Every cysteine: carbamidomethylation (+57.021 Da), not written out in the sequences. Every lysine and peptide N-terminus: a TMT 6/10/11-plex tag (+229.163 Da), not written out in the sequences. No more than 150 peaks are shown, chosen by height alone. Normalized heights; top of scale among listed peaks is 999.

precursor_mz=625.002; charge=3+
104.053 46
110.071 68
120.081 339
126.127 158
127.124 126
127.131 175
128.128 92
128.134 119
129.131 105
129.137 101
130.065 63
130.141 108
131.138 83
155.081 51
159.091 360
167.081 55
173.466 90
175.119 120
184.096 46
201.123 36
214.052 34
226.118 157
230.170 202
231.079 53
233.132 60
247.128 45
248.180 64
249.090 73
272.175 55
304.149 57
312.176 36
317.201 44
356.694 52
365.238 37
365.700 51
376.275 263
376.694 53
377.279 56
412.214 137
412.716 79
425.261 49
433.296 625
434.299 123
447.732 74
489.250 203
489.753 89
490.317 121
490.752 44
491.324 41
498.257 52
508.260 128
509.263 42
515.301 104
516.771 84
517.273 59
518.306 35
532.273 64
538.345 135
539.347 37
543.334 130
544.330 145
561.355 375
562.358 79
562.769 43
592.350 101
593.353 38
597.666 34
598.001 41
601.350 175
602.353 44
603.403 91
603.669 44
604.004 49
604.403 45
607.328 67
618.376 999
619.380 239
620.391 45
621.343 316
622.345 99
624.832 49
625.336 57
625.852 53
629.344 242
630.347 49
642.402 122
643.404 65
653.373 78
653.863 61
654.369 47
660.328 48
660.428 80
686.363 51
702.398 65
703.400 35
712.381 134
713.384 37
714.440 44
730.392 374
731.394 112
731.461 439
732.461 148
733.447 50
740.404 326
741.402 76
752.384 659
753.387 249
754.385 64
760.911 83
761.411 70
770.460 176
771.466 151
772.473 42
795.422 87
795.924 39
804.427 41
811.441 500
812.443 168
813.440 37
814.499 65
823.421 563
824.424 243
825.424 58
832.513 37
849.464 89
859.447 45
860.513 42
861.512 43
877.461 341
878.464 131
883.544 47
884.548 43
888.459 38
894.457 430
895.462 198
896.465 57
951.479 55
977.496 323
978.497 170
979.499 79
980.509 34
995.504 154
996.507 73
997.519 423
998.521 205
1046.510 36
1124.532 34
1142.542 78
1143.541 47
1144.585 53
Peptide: YDLMAATM[+15.9949]LGQGK (confident, 99%)
Intensity explained: 51% | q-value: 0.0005 | Measured neutral mass: 1871.984 Da
Assignments: 104.053 (imm(M)), 126.127 (reporter ion), 127.124 (reporter ion), 127.131 (reporter ion), 128.128 (reporter ion), 128.134 (reporter ion), 129.131 (reporter ion), 129.137 (reporter ion), 130.141 (reporter ion), 131.138 (reporter ion), 230.170 (tag ion), 231.079 (int. TM[+15.9949]-H2O), 249.090 (int. TM[+15.9949]), 365.238 (a1), 376.275 (y1), 377.279 (y1 13C), 433.296 (y2), 434.299 (y2 13C), 508.260 (b2), 509.263 (b2 13C), 544.330 (y3-NH3), 561.355 (y3), 562.358 (y3 13C), 601.350 (y4-NH3), 602.353 (y4-NH3 13C), 603.669 (precursor-CH4SO^3+), 604.004 (precursor-CH4SO^3+ 13C), 618.376 (y4), 619.380 (y4 13C), 621.343 (b3), 622.345 (b3 13C), 714.440 (y5-NH3), 731.461 (y5), 732.461 (y5 13C), 752.384 (b4), 753.387 (b4 13C), 754.385 (b4 13C2), 795.422 (a5), 814.499 (y6-CH4SO), 823.421 (b5), 824.424 (b5 13C), 825.424 (b5 13C2), 894.457 (b6), 895.462 (b6 13C), 896.465 (b6 13C2), 977.496 (b7-H2O), 978.497 (b7-H2O 13C), 979.499 (b7-H2O 13C2), 980.509 (b7-H2O 13C3), 995.504 (b7), 996.507 (b7 13C), 1124.532 (b8-H2O), 1142.542 (b8), 1143.541 (b8 13C)
Likely also present: ELAVQIQQEINK, 3+, precursor 624.37. Ions: 490.317 (y2), 543.334 (b3), 603.403 (y3), 642.402 (b4), 770.460 (b5), 883.544 (b6)

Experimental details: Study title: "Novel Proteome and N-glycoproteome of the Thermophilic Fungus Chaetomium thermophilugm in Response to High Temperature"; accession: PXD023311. The sample was sourced from Thermochaetoides thermophila. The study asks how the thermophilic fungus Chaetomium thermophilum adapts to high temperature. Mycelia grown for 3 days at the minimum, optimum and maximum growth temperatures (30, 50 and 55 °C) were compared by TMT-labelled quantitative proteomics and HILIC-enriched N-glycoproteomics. Sample details: strain: CGMCC 3.17990; material: mycelium; medium: CCM medium; time: 3 days growth; temperature: 30, 50 and 55 °C mixed in one TMT set; fraction: 2. Proteins were proteolysed with trypsin. The measurements used Q Exactive Plus as the mass spectrometer and HCD for fragmentation.